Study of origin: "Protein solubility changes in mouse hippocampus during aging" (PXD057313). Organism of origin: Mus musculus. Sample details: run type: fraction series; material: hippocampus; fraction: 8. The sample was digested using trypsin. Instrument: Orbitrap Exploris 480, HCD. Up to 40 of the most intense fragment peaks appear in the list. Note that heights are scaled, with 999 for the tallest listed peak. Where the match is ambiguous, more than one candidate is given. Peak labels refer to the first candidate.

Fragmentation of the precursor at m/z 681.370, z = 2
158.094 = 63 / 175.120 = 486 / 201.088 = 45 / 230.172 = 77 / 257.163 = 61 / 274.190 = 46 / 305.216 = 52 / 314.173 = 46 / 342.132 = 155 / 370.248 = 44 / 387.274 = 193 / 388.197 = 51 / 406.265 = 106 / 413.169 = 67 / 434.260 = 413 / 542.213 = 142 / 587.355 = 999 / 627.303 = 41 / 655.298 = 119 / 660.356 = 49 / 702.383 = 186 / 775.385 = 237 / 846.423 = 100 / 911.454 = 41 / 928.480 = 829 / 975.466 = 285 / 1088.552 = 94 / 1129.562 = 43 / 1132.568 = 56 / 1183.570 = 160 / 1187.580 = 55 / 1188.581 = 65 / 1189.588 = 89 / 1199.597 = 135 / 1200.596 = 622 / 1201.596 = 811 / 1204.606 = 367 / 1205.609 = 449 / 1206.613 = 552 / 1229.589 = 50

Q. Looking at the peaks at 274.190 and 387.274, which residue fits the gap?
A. gap=113.084; residue=leucine or isoleucine (L/I); residue mass=113.084

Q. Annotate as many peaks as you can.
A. y1+ = 175.120, y2+ = 274.190, y3+ = 387.274, y5+ = 587.355, y6+ = 702.383, y8+ = 928.480, b1+ = 434.260, b3+ = 660.356, b4+ = 775.385, b5+ = 846.423, b6+ = 975.466, b7+ = 1088.552, y1-NH3+ = 158.094, y2-NH3+ = 257.163, y3-NH3+ = 370.248, y8-NH3+ = 911.454, a1+ = 406.265, internal AE = 201.088, internal AEL = 314.173, internal PED = 342.132, internal PEDA = 413.169, internal PEDAE = 542.213, internal PEDAEL = 655.298, tag ion = 305.216

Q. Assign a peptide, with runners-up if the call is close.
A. [+304.2071]-EPEDAELVR 0.99